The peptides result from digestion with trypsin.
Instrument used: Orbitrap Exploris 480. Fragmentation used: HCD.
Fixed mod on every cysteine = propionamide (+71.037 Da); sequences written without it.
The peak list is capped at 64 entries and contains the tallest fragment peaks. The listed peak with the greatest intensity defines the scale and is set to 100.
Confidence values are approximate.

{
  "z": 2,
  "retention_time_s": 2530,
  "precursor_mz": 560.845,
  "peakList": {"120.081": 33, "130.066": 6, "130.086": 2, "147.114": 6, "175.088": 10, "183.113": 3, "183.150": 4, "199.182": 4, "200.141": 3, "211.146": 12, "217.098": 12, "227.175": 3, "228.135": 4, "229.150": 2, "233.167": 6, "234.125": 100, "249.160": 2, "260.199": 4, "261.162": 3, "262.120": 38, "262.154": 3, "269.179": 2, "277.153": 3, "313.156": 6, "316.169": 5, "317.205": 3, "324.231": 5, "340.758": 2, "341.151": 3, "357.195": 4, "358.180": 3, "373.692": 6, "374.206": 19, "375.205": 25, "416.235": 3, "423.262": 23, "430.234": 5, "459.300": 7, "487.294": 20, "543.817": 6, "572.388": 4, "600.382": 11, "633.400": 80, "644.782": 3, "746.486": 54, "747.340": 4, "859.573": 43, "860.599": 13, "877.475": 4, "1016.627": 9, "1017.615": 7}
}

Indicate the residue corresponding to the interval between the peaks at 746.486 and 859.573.
The two peaks differ by 113.087; this matches leucine or isoleucine (L/I), residue mass 113.084.

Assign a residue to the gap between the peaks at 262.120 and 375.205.
The residue mass of leucine or isoleucine (L/I) is 113.084, which matches the gap of 113.085.

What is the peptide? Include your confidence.
  NFILPIYLK (99%)

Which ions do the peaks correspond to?
y_1: 147.114
y_2: 260.199
y_3: 423.262
y_5: 633.400
y_5^2+: 317.205
y_6: 746.486
y_7: 859.573
b_2: 262.120
b_3: 375.205
y_1-NH3: 130.086
b_3-H2O: 357.195
b_3-NH3: 358.180
a_2: 234.125
internal-LP-CO: 183.150
internal-IL-CO: 199.182
internal-LP: 211.146
internal-IL: 227.175
internal-FI-CO: 233.167
internal-FI: 261.162
internal-ILP: 324.231
internal-LPIY: 487.294
immonium F: 120.081

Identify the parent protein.
Trehalose synthase (ADP-glucose) (SAMN02745219_00154, A0A1M6AI09, Desulfofundulus thermosubterraneus), residues 380 to 388.

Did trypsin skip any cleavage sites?
None were missed.

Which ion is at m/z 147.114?
mz=147.114; ion=y_1; description=the last residue (K), charge 1+